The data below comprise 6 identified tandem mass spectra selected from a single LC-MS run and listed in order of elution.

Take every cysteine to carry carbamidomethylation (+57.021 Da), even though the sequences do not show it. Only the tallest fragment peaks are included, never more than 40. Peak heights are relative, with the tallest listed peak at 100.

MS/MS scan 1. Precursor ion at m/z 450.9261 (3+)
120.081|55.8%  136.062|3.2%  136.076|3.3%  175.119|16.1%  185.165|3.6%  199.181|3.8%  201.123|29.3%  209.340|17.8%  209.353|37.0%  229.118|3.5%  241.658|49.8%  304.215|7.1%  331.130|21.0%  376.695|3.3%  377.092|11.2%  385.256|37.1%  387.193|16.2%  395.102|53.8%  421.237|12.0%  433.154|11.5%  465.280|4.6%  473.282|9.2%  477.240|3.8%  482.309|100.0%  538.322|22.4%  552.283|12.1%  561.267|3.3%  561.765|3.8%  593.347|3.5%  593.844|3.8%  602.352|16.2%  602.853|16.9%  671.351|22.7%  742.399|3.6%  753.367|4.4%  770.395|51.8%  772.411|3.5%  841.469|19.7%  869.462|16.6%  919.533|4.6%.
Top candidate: FQRPPSGVPPIR - firm, 99%
Peak labels:
y1: 175.119
y3: 385.256
y4: 482.309
y4^2: 241.658
y9: 919.533
y10^2: 538.322
y11^2: 602.352
b7: 770.395
b8: 869.462
y4-17: 465.280
y11-18^2: 593.347
y11-17^2: 593.844
b7-17: 753.367
b7-18^2: 376.695
a7: 742.399
a8: 841.469
imm F: 120.081
y11^2 iso1: 602.853

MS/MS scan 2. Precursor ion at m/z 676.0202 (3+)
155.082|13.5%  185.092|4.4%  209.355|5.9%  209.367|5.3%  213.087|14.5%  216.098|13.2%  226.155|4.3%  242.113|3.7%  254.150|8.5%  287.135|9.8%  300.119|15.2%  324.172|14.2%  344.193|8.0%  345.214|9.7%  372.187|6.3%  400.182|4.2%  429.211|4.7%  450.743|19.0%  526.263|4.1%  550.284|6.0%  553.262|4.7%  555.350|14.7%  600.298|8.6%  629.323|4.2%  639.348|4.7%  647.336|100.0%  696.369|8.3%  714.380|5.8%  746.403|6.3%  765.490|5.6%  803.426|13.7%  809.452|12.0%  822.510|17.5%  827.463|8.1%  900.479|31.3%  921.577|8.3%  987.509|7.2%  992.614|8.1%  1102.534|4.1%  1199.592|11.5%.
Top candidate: AGSGVATLGLPDSPGVPSNTTK - firm, 99%
Peak labels:
y5: 550.284
y6: 647.336
y6^2: 324.172
y7: 746.403
y8: 803.426
y9: 900.479
y9^2: 450.743
y10: 987.509
y11: 1102.534
y12: 1199.592
y12^2: 600.298
b3: 216.098
b5: 372.187
b9: 714.380
b10: 827.463
y6-18: 629.323
b7-18: 526.263
b8-18: 639.348
b9-18: 696.369
b10-18: 809.452
a5: 344.193
int(PG): 155.082
int(SP): 185.092
int(PD): 213.087
int(SPG): 242.113
int(PGV): 254.150
int(PDS): 300.119
int(PSNT): 400.182
int(PDSPGV): 553.262
Looks chimeric with: TNAAAVGPIPLPTK [z=2] - b3 287.135, y3 345.214, b5 429.211, y5 555.350, y7 765.490, y8 822.510, y9 921.577, y10 992.614

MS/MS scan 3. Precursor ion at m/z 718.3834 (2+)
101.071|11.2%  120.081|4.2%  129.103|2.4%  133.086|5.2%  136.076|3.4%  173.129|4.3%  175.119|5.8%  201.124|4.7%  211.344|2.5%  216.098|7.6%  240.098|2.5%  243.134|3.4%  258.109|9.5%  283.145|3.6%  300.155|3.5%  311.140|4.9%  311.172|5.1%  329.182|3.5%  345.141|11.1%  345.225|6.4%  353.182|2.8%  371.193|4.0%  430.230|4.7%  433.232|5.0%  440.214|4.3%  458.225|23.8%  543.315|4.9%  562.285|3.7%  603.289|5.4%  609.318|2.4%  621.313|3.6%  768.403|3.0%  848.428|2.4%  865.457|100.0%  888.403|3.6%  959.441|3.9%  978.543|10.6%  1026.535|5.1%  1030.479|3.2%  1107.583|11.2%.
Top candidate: LSQEIPFFEGLR - firm, 99%
Peak labels:
y1: 175.119
y3: 345.225
y6: 768.403
y7: 865.457
y7^2: 433.232
y8: 978.543
y9: 1107.583
b2: 201.124
b3: 329.182
b4: 458.225
y7-17: 848.428
y10-18^2: 609.318
b3-18: 311.172
b4-18: 440.214
a2: 173.129
a4: 430.230
int(SQ): 216.098
int(QE-18): 240.098
int(EI): 243.134
int(QE): 258.109
int(EGL): 300.155
int(SQE): 345.141
int(QEI-18): 353.182
int(QEI): 371.193
imm Q: 101.071
imm F: 120.081

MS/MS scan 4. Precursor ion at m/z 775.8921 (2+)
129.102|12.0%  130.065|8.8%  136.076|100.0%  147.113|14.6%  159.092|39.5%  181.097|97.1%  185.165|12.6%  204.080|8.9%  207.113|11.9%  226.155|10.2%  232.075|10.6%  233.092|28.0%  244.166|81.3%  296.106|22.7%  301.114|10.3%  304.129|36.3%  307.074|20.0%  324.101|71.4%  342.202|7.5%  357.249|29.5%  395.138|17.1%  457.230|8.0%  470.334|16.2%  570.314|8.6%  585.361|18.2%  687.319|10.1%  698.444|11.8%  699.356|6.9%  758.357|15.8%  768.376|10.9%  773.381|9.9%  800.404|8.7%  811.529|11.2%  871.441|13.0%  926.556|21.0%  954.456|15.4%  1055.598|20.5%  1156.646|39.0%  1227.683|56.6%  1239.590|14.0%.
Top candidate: YCATEDLIDILPK - firm, 99%
Peak labels:
y1: 147.113
y2: 244.166
y3: 357.249
y4: 470.334
y5: 585.361
y6: 698.444
y7: 811.529
y8: 926.556
y9: 1055.598
y10: 1156.646
y11: 1227.683
b2: 324.101
b3: 395.138
y1-18: 129.102
y2-18: 226.155
y10-17^2: 570.314
a2: 296.106
int(CA-28): 204.080
int(CA): 232.075
int(DLI): 342.202
int(DLID): 457.230
imm Y: 136.076

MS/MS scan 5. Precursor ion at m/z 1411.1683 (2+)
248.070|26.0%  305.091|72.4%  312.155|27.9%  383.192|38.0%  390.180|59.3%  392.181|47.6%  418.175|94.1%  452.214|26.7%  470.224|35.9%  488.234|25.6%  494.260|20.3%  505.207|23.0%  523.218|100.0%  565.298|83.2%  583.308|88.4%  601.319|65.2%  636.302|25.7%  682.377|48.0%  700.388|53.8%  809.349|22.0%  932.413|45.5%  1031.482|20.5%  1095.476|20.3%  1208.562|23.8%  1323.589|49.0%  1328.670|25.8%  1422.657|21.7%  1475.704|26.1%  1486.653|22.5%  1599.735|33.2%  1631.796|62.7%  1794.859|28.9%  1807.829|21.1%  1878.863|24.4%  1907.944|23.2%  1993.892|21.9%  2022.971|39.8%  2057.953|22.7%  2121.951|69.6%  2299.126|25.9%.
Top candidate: EVTASLVGADAGKEM[Oxidation]GVYLDYICSGLS - firm, 99%
Peak labels:
y5: 523.218
y6: 636.302
y16: 1807.829
y17: 1878.863
y18: 1993.892
y20: 2121.951
b5: 488.234
b6: 601.319
b7: 700.388
b14: 1328.670
b15: 1475.704
b17: 1631.796
b18: 1794.859
b19: 1907.944
b20: 2022.971
b22: 2299.126
y5-18: 505.207
y20-64: 2057.953
b3-18: 312.155
b4-18: 383.192
b5-18: 470.224
b6-18: 583.308
b7-18: 682.377
int(CS): 248.070
int(CSG): 305.091
int(YLD): 392.181
int(ICSG): 418.175

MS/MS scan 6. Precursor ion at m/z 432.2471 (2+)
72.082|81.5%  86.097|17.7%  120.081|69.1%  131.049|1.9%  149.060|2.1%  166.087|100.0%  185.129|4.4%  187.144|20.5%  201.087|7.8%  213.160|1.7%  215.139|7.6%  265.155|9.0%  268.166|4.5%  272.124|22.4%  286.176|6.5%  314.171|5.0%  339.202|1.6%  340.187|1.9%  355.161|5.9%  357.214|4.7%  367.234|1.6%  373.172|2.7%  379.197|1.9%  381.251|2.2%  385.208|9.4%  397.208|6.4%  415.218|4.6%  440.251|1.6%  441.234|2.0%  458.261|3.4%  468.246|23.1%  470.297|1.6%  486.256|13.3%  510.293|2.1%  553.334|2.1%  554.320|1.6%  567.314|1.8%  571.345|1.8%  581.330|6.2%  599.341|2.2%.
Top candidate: TIAEALVF - firm, 99%
Peak labels:
y1: 166.087
y2: 265.155
b2: 215.139
b3: 286.176
b4: 415.218
b5: 486.256
b6: 599.341
b3-18: 268.166
b4-18: 397.208
b5-18: 468.246
b6-18: 581.330
a2: 187.144
a5: 458.261
a6: 571.345
int(IA): 185.129
int(AE): 201.087
int(LV): 213.160
int(AEA): 272.124
int(IAE): 314.171
int(IAEA): 385.208
imm V: 72.082
imm L/I: 86.097
imm F: 120.081

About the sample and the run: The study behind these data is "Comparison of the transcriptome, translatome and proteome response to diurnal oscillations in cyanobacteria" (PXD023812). The sample was obtained from Synechocystis sp. PCC 6803 substr. GT-I. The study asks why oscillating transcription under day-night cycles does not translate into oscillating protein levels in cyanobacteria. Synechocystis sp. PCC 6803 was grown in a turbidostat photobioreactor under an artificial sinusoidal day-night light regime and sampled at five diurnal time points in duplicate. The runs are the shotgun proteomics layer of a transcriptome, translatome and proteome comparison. Experimental condition: strain: PCC 6803 substrain GT-I; material: cells; medium: BG-11; setting: turbidostat photobioreactor, artificial day-night light regime, 7% CO2. The digesting enzyme was trypsin. The mass spectrometer used was Q Exactive HF, with HCD as the fragmentation method.